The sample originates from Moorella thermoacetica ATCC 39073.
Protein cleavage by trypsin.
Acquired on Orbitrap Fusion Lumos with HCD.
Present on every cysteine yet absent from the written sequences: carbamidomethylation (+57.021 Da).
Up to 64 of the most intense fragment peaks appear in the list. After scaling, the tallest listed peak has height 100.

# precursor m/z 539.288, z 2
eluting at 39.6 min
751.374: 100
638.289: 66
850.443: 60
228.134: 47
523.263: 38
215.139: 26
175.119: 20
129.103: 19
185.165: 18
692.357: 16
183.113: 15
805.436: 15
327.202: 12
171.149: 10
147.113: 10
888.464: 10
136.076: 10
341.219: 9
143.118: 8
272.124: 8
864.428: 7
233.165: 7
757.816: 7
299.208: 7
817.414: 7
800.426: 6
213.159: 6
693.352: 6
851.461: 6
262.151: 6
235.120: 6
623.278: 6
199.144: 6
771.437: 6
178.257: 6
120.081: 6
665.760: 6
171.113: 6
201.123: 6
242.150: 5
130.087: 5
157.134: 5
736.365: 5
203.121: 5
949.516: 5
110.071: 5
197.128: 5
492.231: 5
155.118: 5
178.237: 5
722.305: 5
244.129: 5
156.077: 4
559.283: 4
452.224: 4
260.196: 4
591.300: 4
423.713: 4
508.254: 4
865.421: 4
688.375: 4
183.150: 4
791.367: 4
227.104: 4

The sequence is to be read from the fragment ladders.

Precursor record: m/z 539.288 | charge 2+ | neutral mass 1076.561 Da.

Reading the y ions from the C-terminus, with water plus a proton (19.018) as the start:
y1 175.119: +156.101 = R
y3 452.224: +277.105 = a mass that would fit N + Y
y4 523.263: +71.039 = A
y5 638.289: +115.026 = D
y6 751.374: +113.085 = L/I
y7 850.443: +99.069 = V
y8 949.516: +99.073 = V
How far from the last y ion to MH+? 128.05 = a mass that would fit Q, or A + G

b series from the N-terminal end, starting value H+ (1.007):
b ion 228.134: +227.127 = a mass that would fit A + R, or L/I + N, or Q + V
b ion 327.202: +99.068 = V

Result: [128.05 Da]VVLDA[277.105 Da]R, incomplete where a mass is shown. L is written for L/I.

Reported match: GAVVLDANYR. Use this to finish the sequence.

128.05: GA, 128.059 by calculation
277.105: NY, 277.106 by calculation
Whole peptide: calculated 1076.561 Da, measured 1076.561.

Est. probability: 0.99
Fragment annotation: 751.374 = y6 | 638.289 = y5 | 850.443 = y7 | 228.134 = b3 | 523.263 = y4 | 175.119 = y1 | 185.165 = internal-VL-28 | 327.202 = b4 | 171.149 = internal-VV-28 | 136.076 = immonium Y | 143.118 = internal-AV-28 | 299.208 = a4 | 213.159 = internal-VL | 199.144 = internal-VV | 171.113 = internal-AV | 949.516 = y8 | 452.224 = y3